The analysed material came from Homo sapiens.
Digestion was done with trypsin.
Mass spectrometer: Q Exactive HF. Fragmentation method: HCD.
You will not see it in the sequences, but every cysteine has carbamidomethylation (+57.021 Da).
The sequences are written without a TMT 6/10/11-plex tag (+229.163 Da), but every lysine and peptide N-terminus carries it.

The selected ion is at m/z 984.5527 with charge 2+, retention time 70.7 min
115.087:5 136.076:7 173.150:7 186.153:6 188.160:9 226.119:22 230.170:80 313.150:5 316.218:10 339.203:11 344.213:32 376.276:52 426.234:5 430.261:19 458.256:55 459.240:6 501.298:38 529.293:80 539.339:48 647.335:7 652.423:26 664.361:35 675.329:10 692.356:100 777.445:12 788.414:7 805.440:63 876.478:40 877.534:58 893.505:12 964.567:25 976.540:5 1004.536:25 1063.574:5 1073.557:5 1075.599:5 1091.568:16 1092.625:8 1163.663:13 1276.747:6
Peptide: NNAYLAQSPQLYK
Reliability: 99%
Modifications: only the fixed ones | Elemental formula: C84[13C]8H144N20[15N]2O25 | Monoisotopic mass: 1967.0882 Da | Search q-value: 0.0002 | Species: Homo sapiens | Order not fixed by the main ion series: P9-Q10
Labelled peaks:
* 692.356 = b4
* 230.170 = whole tag
* 529.293 = b3
* 805.440 = b5
* 877.534 = y5
* 458.256 = b2
* 376.276 = y1
* 539.339 = y2
* 876.478 = b6
* 501.298 = a3
* 664.361 = a4
* 344.213 = b1
* 652.423 = y3
* 964.567 = y6
* 1004.536 = b7
* 226.119 = int PQ
* 430.261 = a2
* 1091.568 = b8
* 1163.663 = y8
* 777.445 = a5
* 339.203 = int PQL
* 675.329 = b4-17
* 316.218 = a1
* 1092.625 = y7
* 788.414 = b5-17
* 136.076 = immonium Y
* 1276.747 = y9
* 976.540 = a7
* 1073.557 = b8-18
* 1075.599 = y7-17
* 1063.574 = a8
* 313.150 = int QSP
* 426.234 = int SPQL